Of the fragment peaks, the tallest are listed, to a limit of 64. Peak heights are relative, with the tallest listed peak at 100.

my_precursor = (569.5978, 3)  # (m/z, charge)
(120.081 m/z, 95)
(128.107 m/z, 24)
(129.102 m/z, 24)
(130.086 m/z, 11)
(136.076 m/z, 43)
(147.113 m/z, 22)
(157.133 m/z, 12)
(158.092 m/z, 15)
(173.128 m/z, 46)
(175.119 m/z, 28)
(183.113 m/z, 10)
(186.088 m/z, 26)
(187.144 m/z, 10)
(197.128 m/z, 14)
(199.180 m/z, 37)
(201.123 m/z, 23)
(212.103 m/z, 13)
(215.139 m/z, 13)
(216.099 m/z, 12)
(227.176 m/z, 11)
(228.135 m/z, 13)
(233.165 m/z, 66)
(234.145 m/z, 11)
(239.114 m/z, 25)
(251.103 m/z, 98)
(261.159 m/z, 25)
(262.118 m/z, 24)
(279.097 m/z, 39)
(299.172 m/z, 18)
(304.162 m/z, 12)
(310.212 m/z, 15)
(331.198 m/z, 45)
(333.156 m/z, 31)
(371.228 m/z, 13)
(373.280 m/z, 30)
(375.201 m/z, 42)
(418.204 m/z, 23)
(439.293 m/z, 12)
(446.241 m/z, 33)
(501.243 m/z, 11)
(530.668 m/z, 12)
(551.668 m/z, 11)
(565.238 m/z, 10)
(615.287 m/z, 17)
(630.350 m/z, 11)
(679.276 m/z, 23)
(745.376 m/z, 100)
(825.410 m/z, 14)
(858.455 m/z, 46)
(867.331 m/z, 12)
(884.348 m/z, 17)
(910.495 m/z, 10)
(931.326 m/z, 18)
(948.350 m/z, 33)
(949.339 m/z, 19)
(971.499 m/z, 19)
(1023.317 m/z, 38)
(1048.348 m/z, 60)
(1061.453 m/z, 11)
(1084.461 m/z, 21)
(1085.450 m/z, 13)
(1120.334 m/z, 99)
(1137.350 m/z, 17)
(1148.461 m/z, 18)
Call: IFNAISLN[Ammonia-loss]GDNM[Oxidation]NER 65%; alternatively IFNAISLNGDN[Ammonia-loss]M[Oxidation]NER 5%
Measured neutral mass: 1705.772 Da
Fragment annotation for the leading candidate:
  175.12 y1
  304.16 y2
  418.20 y3
  565.24 y4
  679.28 y5
  948.35 y8
  1148.46 y10
  261.16 b2
  375.20 b3
  446.24 b4
  158.09 y1-NH3
  501.24 y4-CH4SO
  615.29 y5-CH4SO
  884.35 y8-CH4SO
  931.33 y8-NH3
  1084.46 y10-CH4SO
  233.17 a2
  299.17 internal NAI
  333.16 internal FNA
  120.08 immonium F

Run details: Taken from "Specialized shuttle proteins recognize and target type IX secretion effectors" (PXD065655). This one is from Flavobacterium johnsoniae. Sample details: strain: CJ1827 (streptomycin-resistant derivative of ATCC 17061); material: cell lysate; medium: Casitone Yeast Extract (CYE); extract: anti-GFP co-immunoprecipitation after DSSO cross-linking. The proteins had been digested by trypsin. Tandem mass spectra were obtained on Q Exactive Plus. Charge deconvolution was applied to those fragments whose charge was readable.